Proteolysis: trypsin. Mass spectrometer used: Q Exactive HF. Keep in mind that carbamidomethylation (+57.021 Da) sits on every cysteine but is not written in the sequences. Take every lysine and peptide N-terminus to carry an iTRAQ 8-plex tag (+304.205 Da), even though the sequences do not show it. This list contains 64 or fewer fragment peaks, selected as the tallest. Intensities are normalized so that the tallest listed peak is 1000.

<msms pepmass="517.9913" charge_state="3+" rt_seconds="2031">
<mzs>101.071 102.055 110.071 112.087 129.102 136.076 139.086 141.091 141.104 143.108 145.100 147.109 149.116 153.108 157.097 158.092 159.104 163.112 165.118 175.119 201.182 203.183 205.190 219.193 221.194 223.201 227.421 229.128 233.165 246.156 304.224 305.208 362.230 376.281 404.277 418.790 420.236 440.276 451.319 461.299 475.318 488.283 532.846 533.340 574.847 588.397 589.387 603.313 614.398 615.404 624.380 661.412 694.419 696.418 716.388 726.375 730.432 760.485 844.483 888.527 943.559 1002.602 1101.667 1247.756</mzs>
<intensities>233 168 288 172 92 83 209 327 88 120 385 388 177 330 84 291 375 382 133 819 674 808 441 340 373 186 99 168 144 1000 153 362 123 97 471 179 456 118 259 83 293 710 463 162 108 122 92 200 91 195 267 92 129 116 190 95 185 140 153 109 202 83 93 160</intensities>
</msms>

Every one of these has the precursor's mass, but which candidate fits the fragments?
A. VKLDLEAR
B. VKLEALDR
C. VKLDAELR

VKLDLEAR (A).

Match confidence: 99%
Fragment ions: imm. E 102.055, imm. R-NH3 112.087, y1-NH3+ 158.092, y1+ 175.119, y2-NH3+ 229.128, y2+ 246.156, intact tag 305.208, a1+ 376.281, b1+ 404.277, b2++ 418.790, y4+ 488.283, b4++ 532.846, y7++ 574.847, b5++ 589.387, y5+ 603.313, int KLD 661.412, y6+ 716.388